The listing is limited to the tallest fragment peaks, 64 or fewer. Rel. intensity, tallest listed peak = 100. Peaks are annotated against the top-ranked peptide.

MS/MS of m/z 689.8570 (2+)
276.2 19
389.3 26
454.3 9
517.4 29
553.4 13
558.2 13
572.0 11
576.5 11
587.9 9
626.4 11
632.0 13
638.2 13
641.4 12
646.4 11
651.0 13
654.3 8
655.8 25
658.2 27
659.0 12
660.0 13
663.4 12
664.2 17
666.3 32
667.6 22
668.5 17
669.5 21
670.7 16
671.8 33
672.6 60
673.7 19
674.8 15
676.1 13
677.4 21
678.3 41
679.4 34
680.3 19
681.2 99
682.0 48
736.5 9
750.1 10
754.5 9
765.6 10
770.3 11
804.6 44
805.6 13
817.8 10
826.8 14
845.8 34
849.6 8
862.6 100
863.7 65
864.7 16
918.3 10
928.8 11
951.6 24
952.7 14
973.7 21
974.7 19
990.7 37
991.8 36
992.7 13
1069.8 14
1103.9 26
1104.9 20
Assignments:
| m/z | ion |
|---|---|
| 553.4 | y4 |
| 666.3 | y5 |
| 765.6 | y6 |
| 862.6 | y7 |
| 990.7 | y8 |
| 1103.9 | y9 |
| 276.2 | b2 |
| 389.3 | b3 |
| 517.4 | b4 |
| 1069.8 | b9 |
| 973.7 | y8-NH3 |
| 681.2 | p-H2O++ |
| 863.7 | y7 13C |
| 1104.9 | y9 13C |
Candidate peptides:
#1 M[Oxidation]QIQPVLDQYK (99%)
Modified residues: oxidation on M1; Molecular formula: C61H99N15O19S; Mass error: +2.3 ppm; Matched intensity: 36%; Cleavages seen: 7 of 10; Residues whose order the peaks leave open: M1-Q2, D8-Q9, Y10-K11

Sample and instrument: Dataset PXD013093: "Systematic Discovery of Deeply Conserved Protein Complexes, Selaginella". The origin of the sample is Selaginella moellendorffii. Sample details: run type: fraction series; material: green tissue; extract: native protein extract, size exclusion chromatography; fraction: SEC fraction 05. Proteolytic enzyme: trypsin. Data were collected on Orbitrap Fusion Lumos. Fragment m/z values are accurate only to about 0.5.